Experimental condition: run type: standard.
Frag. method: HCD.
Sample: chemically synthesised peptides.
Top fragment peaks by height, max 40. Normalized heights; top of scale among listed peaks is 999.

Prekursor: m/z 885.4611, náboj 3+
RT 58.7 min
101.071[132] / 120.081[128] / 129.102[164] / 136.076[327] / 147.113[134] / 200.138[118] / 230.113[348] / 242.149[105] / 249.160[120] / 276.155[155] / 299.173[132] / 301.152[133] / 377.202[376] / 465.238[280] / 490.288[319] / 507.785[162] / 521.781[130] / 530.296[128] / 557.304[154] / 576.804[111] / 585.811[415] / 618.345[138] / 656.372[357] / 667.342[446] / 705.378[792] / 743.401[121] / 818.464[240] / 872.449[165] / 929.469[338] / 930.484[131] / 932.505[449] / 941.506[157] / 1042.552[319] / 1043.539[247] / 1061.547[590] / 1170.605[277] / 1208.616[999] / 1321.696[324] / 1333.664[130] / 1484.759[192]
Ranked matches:
* TQAKQVSEGLQYLFENISQLTEK: high
Mods: none
Molecular formula: C117H188N30O40
Calculated monoisotopic mass: 2653.3599 Da
Error: +0.6 ppm
Cleavages seen: 20 of 22
Ion assignments: 101.07 immonium Q; 120.08 immonium F; 129.10 y(1)-H2O; 136.08 immonium Y; 147.11 y(1); 200.14 int. AK; 230.11 b(2); 242.15 int. LQ; 276.16 y(2); 299.17 int. GLQ; 301.15 b(3); 377.20 y(3); 465.24 b(9)²⁺; 490.29 y(4); 521.78 b(10)²⁺; 557.30 b(5); 576.80 b(11)-H2O²⁺; 585.81 b(11)²⁺; 618.35 y(5); 656.37 b(6); 667.34 b(12)²⁺; 705.38 y(6); 743.40 b(7); 818.46 y(7); 872.45 b(8); 929.47 b(9); 932.51 y(8); 1042.55 b(10); 1043.54 y(9)-H2O; 1061.55 y(9); 1170.61 b(11); 1208.62 y(10); 1321.70 y(11); 1333.66 b(12); 1484.76 y(12)